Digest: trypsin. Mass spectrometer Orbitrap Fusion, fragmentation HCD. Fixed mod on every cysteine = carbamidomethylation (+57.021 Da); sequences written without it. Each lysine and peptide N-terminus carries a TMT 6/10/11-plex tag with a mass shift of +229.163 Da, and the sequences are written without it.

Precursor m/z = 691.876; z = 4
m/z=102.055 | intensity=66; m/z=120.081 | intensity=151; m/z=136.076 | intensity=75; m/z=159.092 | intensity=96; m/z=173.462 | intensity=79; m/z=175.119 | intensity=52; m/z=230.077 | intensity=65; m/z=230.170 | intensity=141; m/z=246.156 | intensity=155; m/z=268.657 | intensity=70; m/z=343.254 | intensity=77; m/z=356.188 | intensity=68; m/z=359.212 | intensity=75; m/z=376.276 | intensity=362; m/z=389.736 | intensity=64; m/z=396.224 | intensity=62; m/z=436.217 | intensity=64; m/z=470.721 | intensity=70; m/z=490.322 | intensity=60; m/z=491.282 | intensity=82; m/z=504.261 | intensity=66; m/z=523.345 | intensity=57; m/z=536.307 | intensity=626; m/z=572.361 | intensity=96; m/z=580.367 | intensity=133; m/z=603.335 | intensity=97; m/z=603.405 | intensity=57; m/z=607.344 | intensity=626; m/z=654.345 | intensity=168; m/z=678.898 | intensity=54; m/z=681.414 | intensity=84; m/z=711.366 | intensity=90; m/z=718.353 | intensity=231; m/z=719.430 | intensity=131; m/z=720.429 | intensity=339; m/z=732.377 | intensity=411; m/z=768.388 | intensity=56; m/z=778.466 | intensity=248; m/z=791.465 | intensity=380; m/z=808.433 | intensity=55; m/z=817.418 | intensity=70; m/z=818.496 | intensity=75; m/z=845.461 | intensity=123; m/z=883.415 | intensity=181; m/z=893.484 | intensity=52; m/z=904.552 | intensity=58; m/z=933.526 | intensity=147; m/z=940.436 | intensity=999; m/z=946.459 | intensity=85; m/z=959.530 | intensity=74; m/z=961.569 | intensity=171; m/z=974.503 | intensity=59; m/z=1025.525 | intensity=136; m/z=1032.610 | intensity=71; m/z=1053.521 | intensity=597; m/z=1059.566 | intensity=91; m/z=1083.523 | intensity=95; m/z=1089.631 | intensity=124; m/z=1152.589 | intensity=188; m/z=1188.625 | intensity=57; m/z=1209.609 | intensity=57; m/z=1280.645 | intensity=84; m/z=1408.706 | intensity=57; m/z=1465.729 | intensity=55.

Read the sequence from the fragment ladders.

Precursor (4+) at m/z 691.876: neutral mass 2763.475 Da.

Stepping through the y ions from the C-terminus, beginning from water plus a proton (19.018):
y1 376.276: +357.258 = K(+229.16)
y2 536.307: +160.031 = C(+57.02)
y3 607.344: +71.037 = A
y4 720.429: +113.085 = L/I
y5 791.465: +71.036 = A
y6 904.552: +113.087 = L/I
y7 961.569: +57.017 = G
y8 1032.610: +71.041 = A
y9 1089.631: +57.021 = G
Step from the last y ion to MH+: 1674.85 = residues left unassigned

The b series goes from the N-terminus, and its starting value is a proton (1.007):
b2 491.282: +490.275 = a mass that would fit F + N, after taking off the terminal +229.16
b3 654.345: +163.063 = Y
b4 711.366: +57.021 = G
b5 768.388: +57.022 = G
b6 883.415: +115.027 = perhaps D
b7 940.436: +57.021 = G
b8 1053.521: +113.085 = L/I
b9 1152.589: +99.068 = V
b10 1209.609: +57.020 = G
b11 1280.645: +71.036 = A
b12 1408.706: +128.061 = Q
b13 1465.729: +57.023 = G

b 1465.729 plus y 1089.631 differs from the neutral mass plus two protons by 210.13 = a mass that would fit L/I + P

That gives {490.275}YGG{115.027}GLVGAQG{210.13}GAGLALACK; these steps do not settle the rest. Read L as L or I.

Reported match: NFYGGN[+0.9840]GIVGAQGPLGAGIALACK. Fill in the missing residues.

- [+229.1629]-NF: calculated 490.274, observed 490.275
- N[+0.9840]: calculated 115.027, observed 115.027
- PL: calculated 210.137, observed 210.13
Calculated mass 2763.478 Da; observed 2763.475 Da.

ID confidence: almost certain
Interpreted peaks:
ion	m/z
imm. F	120.08
imm. Y	136.08
int(GGN[+0.9840])	230.08
whole tag	230.17
y_2++	268.66
y_1	376.28
int(QGPL)	396.22
b_2	491.28
y_2	536.31
y_3	607.34
b_3	654.35
y_12++	678.90
b_4	711.37
y_4	720.43
b_5	768.39
y_5	791.47
b_6	883.42
y_6	904.55
b_7	940.44
y_7	961.57
a_8	1025.53
y_8	1032.61
b_8	1053.52
y_9	1089.63
b_9	1152.59
b_10	1209.61
b_11	1280.65
b_12	1408.71
b_13	1465.73